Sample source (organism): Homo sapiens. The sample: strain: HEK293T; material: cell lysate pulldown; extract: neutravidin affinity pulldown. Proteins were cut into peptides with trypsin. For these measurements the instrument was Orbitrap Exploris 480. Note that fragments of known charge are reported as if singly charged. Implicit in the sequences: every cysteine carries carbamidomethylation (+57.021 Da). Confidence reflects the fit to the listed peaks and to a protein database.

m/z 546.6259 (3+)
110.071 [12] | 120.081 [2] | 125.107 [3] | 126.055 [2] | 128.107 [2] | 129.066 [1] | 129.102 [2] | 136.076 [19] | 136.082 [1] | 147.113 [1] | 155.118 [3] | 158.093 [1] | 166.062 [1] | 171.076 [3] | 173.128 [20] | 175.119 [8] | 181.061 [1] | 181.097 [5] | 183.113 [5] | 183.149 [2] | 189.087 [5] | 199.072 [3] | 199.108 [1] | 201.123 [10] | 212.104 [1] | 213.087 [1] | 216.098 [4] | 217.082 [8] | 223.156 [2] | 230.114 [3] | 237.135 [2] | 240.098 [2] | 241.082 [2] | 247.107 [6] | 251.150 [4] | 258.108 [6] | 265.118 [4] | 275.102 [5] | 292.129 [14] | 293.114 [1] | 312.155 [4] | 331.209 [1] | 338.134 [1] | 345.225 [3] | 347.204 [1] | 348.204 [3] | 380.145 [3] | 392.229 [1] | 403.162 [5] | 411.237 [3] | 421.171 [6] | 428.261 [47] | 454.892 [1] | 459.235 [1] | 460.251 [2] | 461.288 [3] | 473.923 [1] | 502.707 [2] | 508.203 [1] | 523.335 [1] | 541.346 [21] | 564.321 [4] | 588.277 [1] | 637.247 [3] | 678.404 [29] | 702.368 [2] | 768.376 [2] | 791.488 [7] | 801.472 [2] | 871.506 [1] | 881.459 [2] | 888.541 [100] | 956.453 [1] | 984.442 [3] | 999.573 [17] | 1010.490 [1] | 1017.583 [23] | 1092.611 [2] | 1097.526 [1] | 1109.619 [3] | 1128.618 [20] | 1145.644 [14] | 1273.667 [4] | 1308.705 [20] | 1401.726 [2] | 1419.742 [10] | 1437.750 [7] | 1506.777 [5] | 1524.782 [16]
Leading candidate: LSQ(+0.98)YQEPLHLPGVR
Certainty: fairly high, 95%
Modified residues: deamidation on Q3 | Theoretical neutral mass: 1636.8573 Da | Precursor mass error: -0.9 ppm | Intensity explained: 83% | Bonds covered: 12 of 13 | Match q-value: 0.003 | Protein: Propionyl-CoA carboxylase alpha chain, mitochondrial (PCCA, P05165) | Residues: 417-430 | Protein's organism: Homo sapiens | Measured neutral mass: 1636.856 Da
Annotated peaks: 175.119 is y1; 331.209 is y3; 428.261 is y4; 541.346 is y5; 678.404 is y6; 791.488 is y7; 888.541 is y8; 1017.583 is y9; 1145.644 is y10; 1308.705 is y11; 1437.750 is y12; 1524.782 is y13; 201.123 is b2; 1097.526 is b9; 158.093 is y1-NH3; 411.237 is y4-NH3; 871.506 is y8-NH3; 999.573 is y9-H2O; 1128.618 is y10-NH3; 564.321 is y10-H2O++; 1419.742 is y12-H2O; 1506.777 is y13-H2O; 183.113 is b2-H2O; 312.155 is b3-H2O; 173.128 is a2; 189.087 is int. SQ(+0.98)-CO; 199.072 is int. SQ(+0.98)-H2O; 217.082 is int. SQ(+0.98); 223.156 is int. LH-CO; 230.114 is int. QE-CO; 240.098 is int. QE-H2O; 251.150 is int. LH; 258.108 is int. QE; 265.118 is int. Q(+0.98)Y-CO; 292.129 is int. YQ; 293.114 is int. Q(+0.98)Y; 348.204 is int. PLH; 380.145 is int. SQ(+0.98)Y; 421.171 is int. Q(+0.98)YQ; 461.288 is int. PLHL; 508.203 is int. SQ(+0.98)YQ; 110.071 is imm H; 136.076 is imm Y